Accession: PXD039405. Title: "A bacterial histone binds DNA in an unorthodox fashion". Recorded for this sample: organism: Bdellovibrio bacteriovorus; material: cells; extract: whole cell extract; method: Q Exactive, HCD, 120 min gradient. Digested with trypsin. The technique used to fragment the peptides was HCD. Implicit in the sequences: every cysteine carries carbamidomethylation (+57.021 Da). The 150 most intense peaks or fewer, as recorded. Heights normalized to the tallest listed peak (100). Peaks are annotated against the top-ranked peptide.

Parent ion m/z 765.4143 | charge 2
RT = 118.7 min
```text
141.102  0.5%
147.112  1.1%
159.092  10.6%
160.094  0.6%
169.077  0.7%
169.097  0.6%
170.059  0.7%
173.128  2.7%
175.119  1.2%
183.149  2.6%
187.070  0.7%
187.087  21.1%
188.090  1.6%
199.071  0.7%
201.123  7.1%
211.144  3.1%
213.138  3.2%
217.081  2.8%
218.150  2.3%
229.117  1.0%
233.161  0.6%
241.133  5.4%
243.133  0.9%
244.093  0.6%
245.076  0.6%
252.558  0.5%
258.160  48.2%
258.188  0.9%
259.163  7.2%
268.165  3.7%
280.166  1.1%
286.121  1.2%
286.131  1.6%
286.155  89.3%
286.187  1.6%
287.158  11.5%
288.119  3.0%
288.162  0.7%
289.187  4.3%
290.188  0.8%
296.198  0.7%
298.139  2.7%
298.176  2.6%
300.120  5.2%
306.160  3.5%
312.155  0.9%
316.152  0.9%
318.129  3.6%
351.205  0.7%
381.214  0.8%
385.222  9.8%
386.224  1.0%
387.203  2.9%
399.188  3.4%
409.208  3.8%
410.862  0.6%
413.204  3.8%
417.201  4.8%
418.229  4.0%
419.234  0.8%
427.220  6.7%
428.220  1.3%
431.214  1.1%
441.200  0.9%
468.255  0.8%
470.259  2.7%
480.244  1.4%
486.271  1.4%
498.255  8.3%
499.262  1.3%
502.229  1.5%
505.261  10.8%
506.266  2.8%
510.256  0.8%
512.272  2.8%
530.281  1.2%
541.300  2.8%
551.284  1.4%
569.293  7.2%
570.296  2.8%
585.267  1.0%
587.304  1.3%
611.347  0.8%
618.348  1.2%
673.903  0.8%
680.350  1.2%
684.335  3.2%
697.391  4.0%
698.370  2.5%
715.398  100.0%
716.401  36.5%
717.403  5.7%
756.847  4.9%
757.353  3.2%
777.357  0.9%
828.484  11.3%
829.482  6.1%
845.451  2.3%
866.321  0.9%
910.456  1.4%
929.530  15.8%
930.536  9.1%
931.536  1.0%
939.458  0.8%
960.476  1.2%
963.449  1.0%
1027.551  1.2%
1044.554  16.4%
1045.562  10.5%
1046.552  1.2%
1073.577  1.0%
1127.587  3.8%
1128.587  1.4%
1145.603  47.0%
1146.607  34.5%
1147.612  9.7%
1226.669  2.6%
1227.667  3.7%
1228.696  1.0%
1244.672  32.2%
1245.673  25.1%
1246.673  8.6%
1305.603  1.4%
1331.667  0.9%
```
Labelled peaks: 715.398 y7, 286.155 b2, 258.160 a2, 1145.603 y11, 716.401 y7 iso1, 1146.607 y11 iso1, 1244.672 y12, 1245.673 y12 iso1, 1044.554 y10, 929.530 y9, 287.158 b2 iso1, 828.484 y8, 505.261 y5, 159.092 imm(W), 1045.562 y10 iso1, 385.222 b3, 1147.612 y11 iso2, 930.536 y9 iso1, 1246.673 y12 iso2, 498.255 internal PLSEA, 569.293 internal PLSEAA, 259.163 a2 iso1, 201.123 y2-NH3, 427.220 internal DTIP, 829.482 y8 iso1, 717.403 y7 iso2, 300.120 internal TDT-H2O, 289.187 y3, 418.229 y4, 697.391 y7-H2O, 1127.587 y11-H2O, 1227.667 y12-H2O iso1, 318.129 internal TDT, 684.335 b6-H2O, 211.144 internal IP, 288.119 internal SEA, 387.203 internal WVT, 217.081 internal TD, 506.266 y5 iso1, 570.296 internal PLSEAA iso1, 298.139 internal VTD-H2O, 183.149 internal IP-CO, 298.176 internal PLS, 1226.669 y12-H2O, 698.370 y7-NH3, 218.150 y2, 502.229 internal WVTD, 486.271 b4, 1128.587 y11-H2O iso1, 428.220 internal DTIP iso1, 499.262 internal PLSEA iso1, 618.348 y6, 280.166 internal PLS-H2O, 431.214 internal TDTI, 147.112 y1, 931.536 y9 iso2, 386.224 b3 iso1, 316.152 internal VTD, 419.234 y4 iso1, 290.188 y3 iso1, 288.162 b2 iso2, 199.071 internal TD-H2O, 160.094 imm(W) iso1
Match: VWVTDTIPLSEAAK
Est. probability: 99%
Also possible: -
Mass error: +0.2 ppm
Intensity explained: 85%
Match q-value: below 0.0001
Protein: Ribose-phosphate pyrophosphokinase (prs, A0A1Z3N6K3)
Position in protein: 270-283
Precursor neutral mass: 1528.814 Da
Stretches of unproven order: V1-W2